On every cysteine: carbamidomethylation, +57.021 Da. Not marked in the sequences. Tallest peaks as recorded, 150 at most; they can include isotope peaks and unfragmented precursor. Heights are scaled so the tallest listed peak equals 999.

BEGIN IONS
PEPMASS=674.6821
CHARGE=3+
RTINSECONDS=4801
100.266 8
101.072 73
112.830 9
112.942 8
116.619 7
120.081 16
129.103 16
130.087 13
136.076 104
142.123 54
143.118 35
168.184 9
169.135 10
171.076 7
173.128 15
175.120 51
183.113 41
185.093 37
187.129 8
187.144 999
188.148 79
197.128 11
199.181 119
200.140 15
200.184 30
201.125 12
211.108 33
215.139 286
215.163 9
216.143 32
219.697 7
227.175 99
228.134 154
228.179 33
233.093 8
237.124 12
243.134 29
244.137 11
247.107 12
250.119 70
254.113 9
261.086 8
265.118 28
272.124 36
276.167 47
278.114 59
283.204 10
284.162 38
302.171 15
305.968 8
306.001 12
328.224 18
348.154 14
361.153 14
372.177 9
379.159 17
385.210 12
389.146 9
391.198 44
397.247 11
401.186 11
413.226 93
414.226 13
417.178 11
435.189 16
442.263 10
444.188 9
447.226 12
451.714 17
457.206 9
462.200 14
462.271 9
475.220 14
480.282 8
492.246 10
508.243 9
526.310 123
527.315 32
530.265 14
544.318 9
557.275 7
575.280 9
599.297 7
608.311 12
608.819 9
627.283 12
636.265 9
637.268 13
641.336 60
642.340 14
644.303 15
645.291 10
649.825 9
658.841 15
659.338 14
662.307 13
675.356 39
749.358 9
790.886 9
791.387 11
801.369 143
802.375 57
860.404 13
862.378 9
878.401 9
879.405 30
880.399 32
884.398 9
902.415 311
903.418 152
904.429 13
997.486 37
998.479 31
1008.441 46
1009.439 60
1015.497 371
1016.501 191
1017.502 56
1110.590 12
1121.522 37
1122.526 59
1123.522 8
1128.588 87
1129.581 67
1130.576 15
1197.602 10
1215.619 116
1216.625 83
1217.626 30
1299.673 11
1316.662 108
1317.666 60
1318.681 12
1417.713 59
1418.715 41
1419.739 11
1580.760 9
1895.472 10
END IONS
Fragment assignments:
  175.120 y1
  276.167 y2
  413.226 y3
  526.310 y4
  641.336 y5
  801.369 y6
  401.186 y6++
  902.415 y7
  451.714 y7++
  1015.497 y8
  1128.588 y9
  1215.619 y10
  608.311 y10++
  1316.662 y11
  658.841 y11++
  1417.713 y12
  1580.760 y13
  790.886 y13++
  215.139 b2
  328.224 b3
  442.263 b4
  884.398 y7-H2O
  997.486 y8-H2O
  1197.602 y10-H2O
  649.825 y11-H2O++
  197.128 b2-H2O
  187.144 a2
  173.128 int. SI-CO
  183.113 int. SI-H2O
  199.181 int. IL-CO
  200.140 int. LN-CO
  201.125 int. SI
  227.175 int. IL
  228.134 int. LN
  237.124 int. YT-CO
  247.107 int. YT-H2O
  250.119 int. NY-CO
  265.118 int. YT
  278.114 int. NY
  284.162 int. TSI-H2O
  302.171 int. TSI
  361.153 int. NYT-H2O
  379.159 int. NYT
  389.146 int. CDI
  391.198 int. LNY
  492.246 int. LNYT
  136.076 imm. Y
  188.148 a2 M+1
  200.184 int. IL-CO M+1
  216.143 b2 M+1
  228.179 int. IL M+1
  414.226 y3 M+1
  527.315 y4 M+1
  642.340 y5 M+1
  659.338 y11++ M+1
  791.387 y13++ M+1
  802.375 y6 M+1
  903.418 y7 M+1
  904.429 y7 M+2
  1016.501 y8 M+1
  1017.502 y8 M+2
  1129.581 y9 M+1
  1130.576 y9 M+2
  1216.625 y10 M+1
  1217.626 y10 M+2
  1317.666 y11 M+1
  1318.681 y11 M+2
  1418.715 y12 M+1
Suggested sequence: TILNYTTSILTCDIHTR
Confidence: 0.99
PTMs: only the fixed ones; Monoisotopic mass: 2021.0252 Da; Mass error: -0.3 ppm; From protein: Coenzyme F420:L-glutamate ligase-like domain-containing protein (CD630_19530, Q187R2)

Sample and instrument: Taxon: Clostridioides difficile 630. The sample: strain: 630; material: spores; extract: total spore proteins, urea 8 M. The digesting enzyme was trypsin. Fragmentation: HCD; instrument: Q Exactive HF.